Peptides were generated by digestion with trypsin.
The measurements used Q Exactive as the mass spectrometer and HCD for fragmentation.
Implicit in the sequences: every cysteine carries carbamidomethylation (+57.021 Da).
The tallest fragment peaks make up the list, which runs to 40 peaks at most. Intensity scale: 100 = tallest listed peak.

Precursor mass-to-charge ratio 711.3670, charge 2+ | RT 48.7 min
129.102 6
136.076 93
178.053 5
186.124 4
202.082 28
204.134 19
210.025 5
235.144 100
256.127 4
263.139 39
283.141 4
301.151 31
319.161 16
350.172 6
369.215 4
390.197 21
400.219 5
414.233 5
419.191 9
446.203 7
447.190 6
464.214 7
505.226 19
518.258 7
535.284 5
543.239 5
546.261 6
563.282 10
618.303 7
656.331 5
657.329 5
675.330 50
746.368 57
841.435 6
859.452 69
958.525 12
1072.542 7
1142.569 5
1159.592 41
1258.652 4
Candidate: YVSNVLAGLDADGK, low; YVSNVLAGIDADGK, low
Mass alone cannot separate the I and L versions.
Neutral mass: 1420.719 Da
Fragment assignments (top candidate):
129.102 6 y1-H2O
136.076 93 imm(Y)
178.053 5 unknown
186.124 4 y2-H2O
202.082 28 int SN
204.134 19 y2
210.025 5 unknown
235.144 100 a2
256.127 4 unknown
263.139 39 b2
283.141 4 unknown
301.151 31 y3-H2O
319.161 16 y3
350.172 6 b3
369.215 4 unknown
390.197 21 y4
400.219 5 int VSNV
414.233 5 int SNVL
419.191 9 unknown
446.203 7 b4-H2O
447.190 6 b4-NH3
464.214 7 b4
505.226 19 y5
518.258 7 unknown
535.284 5 a5
543.239 5 unknown
546.261 6 b5-NH3
563.282 10 b5
618.303 7 y6
656.331 5 unknown
657.329 5 unknown
675.330 50 y7
746.368 57 y8
841.435 6 y9-H2O
859.452 69 y9
958.525 12 y10
1072.542 7 unknown
1142.569 5 y12-NH3
1159.592 41 y12
1258.652 4 unknown